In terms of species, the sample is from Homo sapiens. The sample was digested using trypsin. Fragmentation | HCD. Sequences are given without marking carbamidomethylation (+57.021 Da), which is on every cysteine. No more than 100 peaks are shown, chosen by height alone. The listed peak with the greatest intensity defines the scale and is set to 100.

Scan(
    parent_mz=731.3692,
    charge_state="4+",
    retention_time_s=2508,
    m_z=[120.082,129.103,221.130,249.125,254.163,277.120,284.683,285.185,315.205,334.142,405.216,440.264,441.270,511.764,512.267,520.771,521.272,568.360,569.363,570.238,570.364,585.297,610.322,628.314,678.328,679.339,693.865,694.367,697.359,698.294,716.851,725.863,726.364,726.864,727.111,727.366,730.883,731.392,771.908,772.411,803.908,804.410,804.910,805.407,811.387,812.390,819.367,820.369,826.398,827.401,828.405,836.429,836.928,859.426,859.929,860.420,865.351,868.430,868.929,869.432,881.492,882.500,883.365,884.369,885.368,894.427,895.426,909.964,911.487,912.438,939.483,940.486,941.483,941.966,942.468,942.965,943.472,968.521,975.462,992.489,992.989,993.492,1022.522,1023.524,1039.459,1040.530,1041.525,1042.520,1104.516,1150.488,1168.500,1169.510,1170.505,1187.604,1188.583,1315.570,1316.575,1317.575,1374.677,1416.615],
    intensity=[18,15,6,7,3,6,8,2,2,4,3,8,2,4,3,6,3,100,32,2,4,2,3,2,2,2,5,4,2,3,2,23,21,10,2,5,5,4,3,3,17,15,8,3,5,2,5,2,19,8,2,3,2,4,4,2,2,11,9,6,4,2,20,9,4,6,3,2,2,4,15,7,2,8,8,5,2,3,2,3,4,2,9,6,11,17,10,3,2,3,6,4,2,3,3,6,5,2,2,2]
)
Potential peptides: {"KPPSEASELTFEGVPM[Oxidation]THSPTDPRPAK": "firm"}
Mods: oxidation on M16
Molecular formula: C127H200N34O43S
Theoretical neutral mass: 2921.4229 Da
Precursor error: +8.5 ppm
Cleavages seen: 12 of 26
Protein match: Myosin light chain kinase 2, skeletal/cardiac muscle (MYLK2, Q9H1R3)
Residues: 166-192
Precursor neutral mass: 2921.448 Da
Stretches of unproven order: K1-A6, G13-V14, P15-H18, P20-D22, P23-R24, P25-K27
Interpreted peaks:
mz,ion
120.082,immonium F
129.103,y1-H2O
221.130,int. TF-CO
249.125,int. TF
254.163,int. PR
277.120,int. FE
284.683,y5++
285.185,y5++ isotope
315.205,y3
334.142,int. FEG
511.764,b10-H2O++
512.267,b10-H2O++ isotope
520.771,b10++
521.272,b10++ isotope
568.360,y5
569.363,y5 isotope
570.238,int. PM[Oxidation]THS
570.364,y5 2nd isotope
585.297,b11-H2O++
610.322,b6
628.314,y17+++
678.328,b13-H2O++
679.339,b7-H2O
693.865,y13-CH4SO++
694.367,y13-CH4SO++ isotope
697.359,b7
716.851,y13-H2O++
725.863,y13++
726.364,y13++ isotope
726.864,y13++ 2nd isotope
727.111,precursor-NH3++++
727.366,precursor-NH3++++ isotope
771.908,y15-CH4SO++
772.411,y15-CH4SO++ isotope
803.908,y15++
804.410,y15++ isotope
804.910,y15++ 2nd isotope
805.407,y15++ 3rd isotope
826.398,b8
827.401,b8 isotope
828.405,b8 2nd isotope
836.429,y16-CH4SO++
836.928,y16-CH4SO++ isotope
859.426,y16-H2O++
859.929,y16-H2O++ isotope
868.430,y16++
868.929,y16++ isotope
869.432,y16++ 2nd isotope
881.492,y8
882.500,y8 isotope
909.964,y17-CH4SO++
911.487,a9
939.483,b9
940.486,b9 isotope
941.483,b9 2nd isotope
941.966,y17++
942.468,y17++ isotope
942.965,y17++ 2nd isotope
943.472,y17++ 3rd isotope
968.521,y9
992.489,y18++
992.989,y18++ isotope
993.492,y18++ 2nd isotope
1022.522,b10-H2O
1023.524,b10-H2O isotope
1040.530,b10
1041.525,b10 isotope
1042.520,b10 2nd isotope
1187.604,b11